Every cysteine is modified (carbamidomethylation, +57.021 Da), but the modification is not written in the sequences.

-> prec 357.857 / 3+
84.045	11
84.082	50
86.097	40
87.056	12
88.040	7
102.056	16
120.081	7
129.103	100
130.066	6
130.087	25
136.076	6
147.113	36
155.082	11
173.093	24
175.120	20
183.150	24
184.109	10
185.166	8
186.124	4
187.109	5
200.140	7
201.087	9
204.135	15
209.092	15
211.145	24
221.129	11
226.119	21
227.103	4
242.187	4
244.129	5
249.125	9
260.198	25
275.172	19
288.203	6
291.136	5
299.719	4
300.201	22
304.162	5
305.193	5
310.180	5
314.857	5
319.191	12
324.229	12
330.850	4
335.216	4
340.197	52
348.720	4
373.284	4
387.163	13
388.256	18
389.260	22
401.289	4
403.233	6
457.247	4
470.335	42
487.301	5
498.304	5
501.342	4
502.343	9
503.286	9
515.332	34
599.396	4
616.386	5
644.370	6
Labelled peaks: 175.120 y1 +R, 304.162 y2 +E, 403.233 y3 +V, 84.045 imm. E-H2O, 84.082 imm. K-NH3, 102.056 imm. E
Top hit: KPEWQVER
Posterior probability: 90%
Close rivals: none in contention
Molecular formula: C48H74N14O14
Theoretical neutral mass: 1070.5509 Da
Share of listed intensity explained: 12%
Cleavages seen: 3 of 7
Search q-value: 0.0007
Protein: Probable ATP-dependent RNA helicase DDX10 (DDX10, Q13206)
Location: 43-50
Species: Homo sapiens
Order taken from the database: K1-Q5

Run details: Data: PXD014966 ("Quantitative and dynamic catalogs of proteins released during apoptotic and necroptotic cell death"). Sample from Homo sapiens. Sample conditions: time: 7 h; method: label-free. The peptides come from proteins digested with trypsin. Ions fragmented via HCD.